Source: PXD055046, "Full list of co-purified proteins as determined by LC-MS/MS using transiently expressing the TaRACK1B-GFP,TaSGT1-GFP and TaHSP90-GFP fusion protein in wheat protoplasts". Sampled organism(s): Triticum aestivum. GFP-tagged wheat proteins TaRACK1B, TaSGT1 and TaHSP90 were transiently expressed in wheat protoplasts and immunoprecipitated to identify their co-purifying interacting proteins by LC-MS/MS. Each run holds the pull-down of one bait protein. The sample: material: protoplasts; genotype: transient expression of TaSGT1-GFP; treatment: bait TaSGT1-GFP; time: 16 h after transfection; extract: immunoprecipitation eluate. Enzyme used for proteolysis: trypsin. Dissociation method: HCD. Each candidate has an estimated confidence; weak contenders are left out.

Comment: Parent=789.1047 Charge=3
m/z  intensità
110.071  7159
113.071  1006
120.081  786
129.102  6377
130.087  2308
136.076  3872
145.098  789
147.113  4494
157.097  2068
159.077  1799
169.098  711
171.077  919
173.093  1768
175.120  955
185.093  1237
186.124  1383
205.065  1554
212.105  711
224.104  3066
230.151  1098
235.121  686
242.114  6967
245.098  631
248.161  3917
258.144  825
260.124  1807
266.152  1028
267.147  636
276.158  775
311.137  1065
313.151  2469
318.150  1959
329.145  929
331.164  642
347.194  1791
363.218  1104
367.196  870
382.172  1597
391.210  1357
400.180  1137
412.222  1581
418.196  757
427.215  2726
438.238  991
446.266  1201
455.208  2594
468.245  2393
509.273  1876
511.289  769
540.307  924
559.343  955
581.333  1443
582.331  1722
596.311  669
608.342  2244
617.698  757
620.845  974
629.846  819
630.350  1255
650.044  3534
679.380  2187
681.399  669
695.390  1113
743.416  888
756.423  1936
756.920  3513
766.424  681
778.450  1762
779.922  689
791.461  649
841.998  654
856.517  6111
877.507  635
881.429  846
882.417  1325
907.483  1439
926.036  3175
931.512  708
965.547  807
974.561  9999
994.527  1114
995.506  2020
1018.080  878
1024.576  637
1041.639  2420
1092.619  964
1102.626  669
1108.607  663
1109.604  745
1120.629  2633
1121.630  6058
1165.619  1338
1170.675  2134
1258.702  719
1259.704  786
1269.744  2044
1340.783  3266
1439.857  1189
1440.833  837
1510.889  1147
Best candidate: ASTASPPATAAVAVEGKPTVLVAEK (almost certain, 99%)
Mods: none | Elemental formula: C104H177N27O35 | Monoisotopic mass: 2364.2900 Da | Intensity explained: 42% | Bond coverage: 20 of 24 | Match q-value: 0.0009 | Protein: D-3-phosphoglycerate dehydrogenase (CAMPLR22A2D_LOCUS5073, A0A7H4LPA3) | Specificity: one end was not made by the enzyme | Order taken from the database: A1-S2, G16-K17, P18-V20
Annotation:
mz,ion
147.113,y1
276.158,y2
347.194,y3
446.266,y4
559.343,y5
856.517,y8
1041.639,y10
1170.675,y11
1269.744,y12
1340.783,y13
1439.857,y14
1510.889,y15
791.461,y16^2+
841.998,y17^2+
877.507,y18^2+
926.036,y19^2+
974.561,y20^2+
1018.080,y21^2+
159.077,b2
260.124,b3
331.164,b4
418.196,b5
129.102,y1-H2O
130.087,y1-NH3
258.144,y2-H2O
965.547,y20-H2O^2+
242.114,b3-H2O
313.151,b4-H2O
400.180,b5-H2O
266.152,int. PPA
412.222,int. EGKP
438.238,int. PPATA
509.273,int. PPATAA
511.289,int. PATAAV